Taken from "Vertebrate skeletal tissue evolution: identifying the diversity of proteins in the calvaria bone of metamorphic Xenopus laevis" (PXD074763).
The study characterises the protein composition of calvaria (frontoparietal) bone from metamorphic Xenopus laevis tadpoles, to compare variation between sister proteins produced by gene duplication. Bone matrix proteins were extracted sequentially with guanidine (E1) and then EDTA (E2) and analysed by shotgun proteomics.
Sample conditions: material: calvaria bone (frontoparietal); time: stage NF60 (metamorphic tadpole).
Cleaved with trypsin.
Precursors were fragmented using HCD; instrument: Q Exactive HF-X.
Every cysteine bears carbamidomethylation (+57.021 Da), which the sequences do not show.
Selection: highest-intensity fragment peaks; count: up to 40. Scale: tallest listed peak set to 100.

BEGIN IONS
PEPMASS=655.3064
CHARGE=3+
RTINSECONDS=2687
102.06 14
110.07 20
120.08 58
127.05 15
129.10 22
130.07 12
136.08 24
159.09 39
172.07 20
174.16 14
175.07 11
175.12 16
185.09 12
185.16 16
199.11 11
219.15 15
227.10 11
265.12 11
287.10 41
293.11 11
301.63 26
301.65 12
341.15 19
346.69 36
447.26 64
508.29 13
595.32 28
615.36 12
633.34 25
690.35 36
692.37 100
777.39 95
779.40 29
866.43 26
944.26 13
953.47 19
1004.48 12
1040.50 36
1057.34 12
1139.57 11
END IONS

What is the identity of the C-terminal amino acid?
It is arginine (R).

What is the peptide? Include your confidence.
1. GNDVEYFVSSSSPSGLYR (near certain)

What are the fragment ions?
mz,ion
102.06,immonium E
120.08,immonium F
136.08,immonium Y
172.07,b2
175.07,internal SS
175.12,y1
185.09,internal SP
265.12,internal EY-28
287.10,b3
293.11,internal EY
346.69,y6^2+
508.29,y4
595.32,y5
692.37,y6
779.40,y7
866.43,y8
953.47,y9
1040.50,y10
1139.57,y11